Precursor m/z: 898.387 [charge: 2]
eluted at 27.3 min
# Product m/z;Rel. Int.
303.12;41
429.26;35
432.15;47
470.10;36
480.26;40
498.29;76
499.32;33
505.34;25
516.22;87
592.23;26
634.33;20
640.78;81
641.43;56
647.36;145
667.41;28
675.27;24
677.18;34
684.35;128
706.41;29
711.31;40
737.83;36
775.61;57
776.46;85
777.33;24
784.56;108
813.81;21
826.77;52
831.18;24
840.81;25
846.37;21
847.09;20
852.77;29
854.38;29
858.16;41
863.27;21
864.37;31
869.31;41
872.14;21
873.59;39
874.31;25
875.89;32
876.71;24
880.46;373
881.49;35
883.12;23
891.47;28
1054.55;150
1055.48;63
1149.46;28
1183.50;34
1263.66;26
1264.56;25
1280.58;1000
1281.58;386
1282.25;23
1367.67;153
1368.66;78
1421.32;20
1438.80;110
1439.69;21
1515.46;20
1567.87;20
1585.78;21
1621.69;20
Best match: EVEASPEYDESQEQR
Assignment confidence: 0.99
Protein: Pyruvate kinase (pyk, A0A8T5CDJ1) | Species: Haloferax volcanii | Neutral mass: 1794.759 Da
Peak assignments: y2 (303.12), b4 (429.26), y3 (432.15), b5-H2O (498.29), b5-H2O isotope (499.32), b5 (516.22), y10(2+) (640.78), y5 (647.36), y11(2+) (684.35), y6 (776.46), y6 isotope (777.33), y13(2+) (784.56), y7-NH3 (874.31), y7 (891.47), y8 (1054.55), y8 isotope (1055.48), b10 (1149.46), y9 (1183.50), y10-NH3 (1263.66), y10-NH3 isotope (1264.56), y10 (1280.58), y10 isotope (1281.58), y11 (1367.67), y11 isotope (1368.66), y12 (1438.80), y12 isotope (1439.69), y13 (1567.87), b14 (1621.69)

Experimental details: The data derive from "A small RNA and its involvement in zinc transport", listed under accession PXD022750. Sample from Haloferax volcanii. Sample details: strain: H66; genotype: wild type; material: cells; extract: cytosolic fraction; medium: Hv-Ca medium with uracil; time: exponential phase (OD650 0.6-0.74). Proteolysis was carried out with trypsin. MS/MS on LTQ Orbitrap Velos, fragmentation by CID. Low-resolution MS/MS; allow 0.5 m/z on fragment masses.